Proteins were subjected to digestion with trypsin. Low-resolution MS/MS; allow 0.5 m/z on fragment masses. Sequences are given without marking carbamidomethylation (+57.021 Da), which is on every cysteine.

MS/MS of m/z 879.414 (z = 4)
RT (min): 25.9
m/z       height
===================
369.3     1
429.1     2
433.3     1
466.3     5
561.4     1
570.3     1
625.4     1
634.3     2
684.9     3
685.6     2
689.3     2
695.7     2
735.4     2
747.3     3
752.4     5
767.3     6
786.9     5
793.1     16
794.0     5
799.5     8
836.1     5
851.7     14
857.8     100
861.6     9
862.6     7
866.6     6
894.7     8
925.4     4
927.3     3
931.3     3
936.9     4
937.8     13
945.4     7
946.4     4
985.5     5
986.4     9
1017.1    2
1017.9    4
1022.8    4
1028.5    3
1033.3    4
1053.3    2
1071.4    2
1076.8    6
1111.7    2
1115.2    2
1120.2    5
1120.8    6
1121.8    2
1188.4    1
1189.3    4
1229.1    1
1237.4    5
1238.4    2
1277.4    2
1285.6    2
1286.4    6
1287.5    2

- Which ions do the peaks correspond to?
    466.3 y4
  985.5 y8
  684.9 y12^2+
  861.6 y15^2+ +HSE
  925.4 y16^2+ +Q
  1076.8 y19^2+ +SSQ
  1120.2 y20^2+ +S
  857.8 y23^3+ +PPH
  689.3 b6
  945.4 b8 +QQ
  799.5 b7-H2O
  851.7 y23-H2O^3+ or y23-NH3^3+
  946.4 b8 isotope

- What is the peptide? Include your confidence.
  #1 SSEEQKQQPPHSSSQQHSETQGPEFSRPPPR (secure)

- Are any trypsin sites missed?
  Cleavage did not occur after K6; the total is 1.

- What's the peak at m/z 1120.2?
  That's y20^2+ at m/z 1120.2, in other words the last 20 residues (SSSQQHSETQGPEFSRPPPR), charge 2+.

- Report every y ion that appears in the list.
  y4, y8, y12, y15, y16, y19, y20 and y23.

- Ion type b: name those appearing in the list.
  b6 and b8.